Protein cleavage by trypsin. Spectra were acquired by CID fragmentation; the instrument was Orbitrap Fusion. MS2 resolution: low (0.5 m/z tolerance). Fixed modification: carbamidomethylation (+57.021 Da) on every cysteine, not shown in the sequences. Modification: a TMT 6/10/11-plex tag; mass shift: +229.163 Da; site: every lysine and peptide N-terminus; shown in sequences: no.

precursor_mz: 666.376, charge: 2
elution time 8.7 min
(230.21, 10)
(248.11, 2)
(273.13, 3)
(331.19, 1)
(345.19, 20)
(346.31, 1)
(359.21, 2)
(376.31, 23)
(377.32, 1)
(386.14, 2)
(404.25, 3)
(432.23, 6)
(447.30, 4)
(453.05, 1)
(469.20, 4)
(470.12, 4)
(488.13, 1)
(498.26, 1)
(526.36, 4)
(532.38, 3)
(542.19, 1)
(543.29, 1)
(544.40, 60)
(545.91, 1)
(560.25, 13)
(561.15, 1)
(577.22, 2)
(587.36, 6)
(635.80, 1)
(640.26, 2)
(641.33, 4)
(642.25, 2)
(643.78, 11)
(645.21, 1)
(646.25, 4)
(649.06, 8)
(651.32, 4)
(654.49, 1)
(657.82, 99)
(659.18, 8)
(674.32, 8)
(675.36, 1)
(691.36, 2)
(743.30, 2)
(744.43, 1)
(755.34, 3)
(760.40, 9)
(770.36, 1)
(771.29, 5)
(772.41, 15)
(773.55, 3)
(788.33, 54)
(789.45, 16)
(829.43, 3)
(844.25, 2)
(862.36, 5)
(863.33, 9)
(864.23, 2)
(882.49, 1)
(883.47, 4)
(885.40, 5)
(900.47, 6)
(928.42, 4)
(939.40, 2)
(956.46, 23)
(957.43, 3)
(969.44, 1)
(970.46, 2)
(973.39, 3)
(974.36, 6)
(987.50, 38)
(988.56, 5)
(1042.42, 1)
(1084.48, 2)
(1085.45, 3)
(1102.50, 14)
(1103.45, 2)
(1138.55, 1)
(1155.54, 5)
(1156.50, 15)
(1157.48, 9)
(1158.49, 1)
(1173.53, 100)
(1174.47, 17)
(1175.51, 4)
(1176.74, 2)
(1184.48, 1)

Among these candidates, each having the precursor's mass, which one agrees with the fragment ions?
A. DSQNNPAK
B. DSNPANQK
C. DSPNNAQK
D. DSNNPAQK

Answer: A
Matched b and y ion counts: 13 for A, 8 for B, 7 for C and 7 for D.

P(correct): 99%
Identified fragments: 376.31 is y1; 447.30 is y2; 544.40 is y3; 772.41 is y5; 900.47 is y6; 987.50 is y7; 345.19 is b1; 432.23 is b2; 560.25 is b3; 674.32 is b4; 788.33 is b5; 885.40 is b6; 956.46 is b7; 526.36 is y3-H2O; 641.33 is y4-NH3; 755.34 is y5-NH3; 883.47 is y6-NH3; 970.46 is y7-NH3; 771.29 is b5-NH3; 404.25 is a2; 532.38 is a3; 760.40 is a5; 928.42 is a7; 657.82 is parent-H2O 2+; 377.32 is y1 isotope; 561.15 is b3 isotope; 642.25 is y4-NH3 isotope; 675.36 is b4 isotope; 773.55 is y5 isotope; 789.45 is b5 isotope; 957.43 is b7 isotope; 988.56 is y7 isotope